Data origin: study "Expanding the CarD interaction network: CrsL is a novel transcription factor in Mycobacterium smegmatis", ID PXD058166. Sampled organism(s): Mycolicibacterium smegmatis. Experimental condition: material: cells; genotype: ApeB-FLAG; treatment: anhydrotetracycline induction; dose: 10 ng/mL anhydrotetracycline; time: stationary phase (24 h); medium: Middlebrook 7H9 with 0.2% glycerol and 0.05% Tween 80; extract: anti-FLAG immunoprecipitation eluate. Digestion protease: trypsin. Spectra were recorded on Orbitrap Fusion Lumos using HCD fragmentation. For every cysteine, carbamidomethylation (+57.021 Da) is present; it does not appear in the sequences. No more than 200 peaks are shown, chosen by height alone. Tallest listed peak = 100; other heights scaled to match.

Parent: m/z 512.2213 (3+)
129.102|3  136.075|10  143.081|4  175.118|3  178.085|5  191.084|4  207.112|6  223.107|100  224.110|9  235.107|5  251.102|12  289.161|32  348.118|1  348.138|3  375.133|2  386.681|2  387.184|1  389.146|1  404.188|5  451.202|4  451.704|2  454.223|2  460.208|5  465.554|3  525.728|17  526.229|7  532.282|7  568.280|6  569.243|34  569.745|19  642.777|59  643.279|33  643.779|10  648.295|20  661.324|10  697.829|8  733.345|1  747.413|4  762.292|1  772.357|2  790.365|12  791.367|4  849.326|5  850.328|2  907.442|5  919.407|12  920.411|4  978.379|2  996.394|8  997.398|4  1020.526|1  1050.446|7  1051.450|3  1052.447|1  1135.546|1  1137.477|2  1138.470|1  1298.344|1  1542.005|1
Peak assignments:
175.118	y1 +R
289.161	y2 +N
404.188	y3 +D
532.282	y4 +K
661.324	y5 +E
790.365	y6 +E
919.407	y7 +E
460.208	y7++
1050.446	y8 +M
525.728	y8++
1137.477	y9 +S
569.243	y9++
642.777	y10++ +F
251.102	b2 +SY
772.357	y6-H2O
386.681	y6-H2O++
451.202	y7-H2O++
223.107	a2
207.112	internal-FS-CO
235.107	internal-FS
387.184	internal-EEK
136.075	immonium Y
224.110	a2 iso1
451.704	y7-H2O++ iso1
526.229	y8++ iso1
569.745	y9++ iso1
643.279	y10++ iso1
643.779	y10++ iso2
791.367	y6 iso1
920.411	y7 iso1
1051.450	y8 iso1
1052.447	y8 iso2
Candidate sequences:
  SYFSMEEEKDNR, high
Modifications: none; Formula: C64H95N17O25S; Precursor mass error: +1.0 ppm; Bond coverage: 10 of 11; From protein: Propane 2-monooxygenase, hydroxylase component large subunit (mimA, A0QTU8); Taxon: Mycolicibacterium smegmatis; Neutral mass: 1533.642 Da